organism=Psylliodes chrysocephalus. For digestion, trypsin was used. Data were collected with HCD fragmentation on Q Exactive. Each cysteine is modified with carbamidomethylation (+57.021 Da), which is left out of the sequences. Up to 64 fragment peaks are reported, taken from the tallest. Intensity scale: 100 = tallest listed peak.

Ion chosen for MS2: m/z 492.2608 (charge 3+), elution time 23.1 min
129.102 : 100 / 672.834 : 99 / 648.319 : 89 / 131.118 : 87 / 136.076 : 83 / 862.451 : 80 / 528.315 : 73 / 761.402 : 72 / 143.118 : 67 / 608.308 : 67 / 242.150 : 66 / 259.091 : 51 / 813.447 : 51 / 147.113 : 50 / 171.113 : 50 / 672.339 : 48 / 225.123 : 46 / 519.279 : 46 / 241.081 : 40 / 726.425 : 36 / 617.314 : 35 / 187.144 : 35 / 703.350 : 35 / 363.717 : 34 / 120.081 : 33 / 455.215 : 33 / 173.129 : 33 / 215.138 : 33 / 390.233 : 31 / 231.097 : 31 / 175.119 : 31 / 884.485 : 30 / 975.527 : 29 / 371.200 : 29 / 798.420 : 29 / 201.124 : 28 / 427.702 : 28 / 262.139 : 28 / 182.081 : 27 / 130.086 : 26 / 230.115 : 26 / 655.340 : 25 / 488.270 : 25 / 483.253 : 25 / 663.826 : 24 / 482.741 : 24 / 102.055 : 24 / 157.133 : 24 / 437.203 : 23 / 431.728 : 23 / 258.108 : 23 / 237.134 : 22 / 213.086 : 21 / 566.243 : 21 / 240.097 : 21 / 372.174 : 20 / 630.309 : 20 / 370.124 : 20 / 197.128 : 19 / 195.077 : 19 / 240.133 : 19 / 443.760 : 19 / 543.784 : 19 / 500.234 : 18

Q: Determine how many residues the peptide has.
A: It contains 12 residues.

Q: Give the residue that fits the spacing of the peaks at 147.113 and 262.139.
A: Gap of 115.026 observed, consistent with residue mass 115.027 for aspartate (D).

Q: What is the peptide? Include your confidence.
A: LQEELTLEEKDK
Probability correct: 99%

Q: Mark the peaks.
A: 129.102: y1-H2O; 672.834: y11-NH3++; 648.319: y5; 862.451: y7; 761.402: y6; 608.308: y10-H2O++; 242.150: b2; 147.113: y1; 672.339: y11-H2O++; 225.123: b2-NH3; 519.279: y4; 617.314: y10++; 390.233: y3; 975.527: y8; 262.139: y2; 130.086: y1-NH3; 488.270: y8++; 102.055: immonium E; 431.728: y7++; 372.174: int(EEL); 630.309: y5-H2O; 543.784: y9-H2O++; 500.234: b4